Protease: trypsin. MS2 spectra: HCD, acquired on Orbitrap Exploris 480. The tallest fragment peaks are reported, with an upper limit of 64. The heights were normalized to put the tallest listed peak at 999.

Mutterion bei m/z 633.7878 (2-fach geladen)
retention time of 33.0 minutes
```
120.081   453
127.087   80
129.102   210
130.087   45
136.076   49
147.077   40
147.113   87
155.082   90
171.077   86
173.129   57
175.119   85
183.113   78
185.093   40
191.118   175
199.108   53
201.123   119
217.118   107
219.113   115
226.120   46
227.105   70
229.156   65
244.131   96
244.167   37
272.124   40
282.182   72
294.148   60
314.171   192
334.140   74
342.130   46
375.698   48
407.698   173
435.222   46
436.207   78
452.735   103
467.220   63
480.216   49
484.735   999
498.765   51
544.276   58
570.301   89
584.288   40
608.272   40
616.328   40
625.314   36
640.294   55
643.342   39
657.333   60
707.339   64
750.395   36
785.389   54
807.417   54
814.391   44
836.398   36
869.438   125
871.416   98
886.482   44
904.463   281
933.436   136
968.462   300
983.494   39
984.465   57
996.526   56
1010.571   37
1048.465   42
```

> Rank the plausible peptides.
FADPEVQADM[Oxidation]K
Probability: 99%
Close rivals: -

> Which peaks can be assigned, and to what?
immonium F at 120.081, y1-18 at 129.102, y1-17 at 130.087, y1 at 147.113, a2 at 191.118, b2 at 219.113, y2 at 294.148, b3 at 334.140, DPE internal at 342.130, y8-64^2 at 435.222, y8^2 at 467.220, y4 at 480.216, y5-64 at 544.276, y5 at 608.272, PEVQAD internal at 640.294, y6-64 at 643.342, y6 at 707.339, y8-64 at 869.438, y8 at 933.436, y9-64 at 984.465, y9 at 1048.465

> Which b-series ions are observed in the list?
b2 and b3.